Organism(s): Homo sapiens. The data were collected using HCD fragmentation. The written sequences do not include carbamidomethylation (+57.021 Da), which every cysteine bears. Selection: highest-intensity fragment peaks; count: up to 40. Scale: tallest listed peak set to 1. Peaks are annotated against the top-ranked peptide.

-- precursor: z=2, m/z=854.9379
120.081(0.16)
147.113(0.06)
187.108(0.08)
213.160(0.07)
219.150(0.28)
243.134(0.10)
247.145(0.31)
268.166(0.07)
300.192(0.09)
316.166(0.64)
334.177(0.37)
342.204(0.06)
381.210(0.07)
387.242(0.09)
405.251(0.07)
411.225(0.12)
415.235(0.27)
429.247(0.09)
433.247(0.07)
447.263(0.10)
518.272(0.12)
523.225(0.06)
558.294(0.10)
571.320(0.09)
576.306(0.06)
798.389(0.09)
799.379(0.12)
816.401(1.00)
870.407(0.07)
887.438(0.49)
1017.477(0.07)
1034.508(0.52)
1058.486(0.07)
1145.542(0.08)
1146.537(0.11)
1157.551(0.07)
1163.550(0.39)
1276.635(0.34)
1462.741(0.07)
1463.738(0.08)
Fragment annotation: 816.40 (y7); 316.17 (b3-H2O); 1034.51 (y9); 887.44 (y8); 1163.55 (y10); 334.18 (b3); 1276.64 (y11); 247.15 (b2); 219.15 (a2); 415.24 (b4-H2O); 120.08 (imm F); 518.27 (y4); 799.38 (y7-NH3); 1146.54 (y10-H2O isotope); 243.13 (int. LE); 447.26 (int. FSVL); 798.39 (y7-H2O); 300.19 (int. SVL); 1145.54 (y10-H2O); 1463.74 (y13 isotope); 187.11 (int. SV); 1462.74 (y13); 405.25 (a4); 213.16 (int. VL); 870.41 (y8-NH3); 433.25 (b4); 1017.48 (y9-NH3); 381.21 (y3); 523.23 (int. PSNHS); 147.11 (y1); 342.20 (int. VLE)
Putative peptide: VFSVLEFAPSNHSFK, probability 99%
Mods: none
Theoretical neutral mass: 1707.8621 Da
Precursor error: -0.5 ppm
Bond coverage: 10 of 14
Organism: Homo sapiens
Order not fixed by the main ion series: V1-F2, P9-N11, S13-F14